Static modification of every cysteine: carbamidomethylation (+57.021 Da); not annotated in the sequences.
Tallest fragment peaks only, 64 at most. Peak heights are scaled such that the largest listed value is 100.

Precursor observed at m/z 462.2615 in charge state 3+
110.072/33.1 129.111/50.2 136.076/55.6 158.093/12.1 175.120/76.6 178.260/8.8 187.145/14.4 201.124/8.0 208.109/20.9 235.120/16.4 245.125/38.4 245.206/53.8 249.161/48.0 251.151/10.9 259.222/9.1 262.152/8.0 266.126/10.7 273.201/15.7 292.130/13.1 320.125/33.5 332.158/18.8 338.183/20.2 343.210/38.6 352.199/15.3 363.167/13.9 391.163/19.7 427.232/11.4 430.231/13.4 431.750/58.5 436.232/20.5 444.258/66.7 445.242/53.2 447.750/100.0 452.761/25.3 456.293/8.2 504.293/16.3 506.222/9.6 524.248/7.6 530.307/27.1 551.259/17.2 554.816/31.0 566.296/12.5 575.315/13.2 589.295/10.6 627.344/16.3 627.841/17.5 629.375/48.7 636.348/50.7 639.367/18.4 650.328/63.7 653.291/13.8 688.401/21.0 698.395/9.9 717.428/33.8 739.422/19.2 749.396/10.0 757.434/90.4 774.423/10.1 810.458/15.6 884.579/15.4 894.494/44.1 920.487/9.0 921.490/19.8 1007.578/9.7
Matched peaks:
110.072	Imm-H
136.076	Imm-Y
158.093	y1-NH3
175.120	y1
249.161	a2
352.199	int(TLH)
447.750	y7 2+
504.293	y8 2+
530.307	y4
554.816	y9 2+
627.344	y10-H2O 2+
627.841	y10-NH3 2+
629.375	y5
636.348	y10 2+
757.434	y6
894.494	y7
1007.578	y8
Candidate: IYTLHQVNQIR
Confidence: confident
Alternative assignments: none
Modified residues: none
Formula: C62H101N19O17
Theoretical neutral mass: 1383.7623 Da
Precursor mass error: +0.3 ppm
Intensity explained: 41%
Bonds covered: 8 of 10
Protein match: Plasmid partitioning protein RepAa2 (repAa2, Q2K2C5)
Position in protein: 85-95
Precursor neutral mass: 1383.763 Da

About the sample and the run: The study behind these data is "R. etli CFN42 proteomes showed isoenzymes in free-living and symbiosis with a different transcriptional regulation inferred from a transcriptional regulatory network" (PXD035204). This sample is of Rhizobium etli CFN 42 origin. The sample: strain: CFN42; material: free-living cells; setting: free-living culture; time: 6 h growth; medium: minimal medium with ammonium chloride and succinate. Digested with trypsin. Acquisition: HCD on LTQ.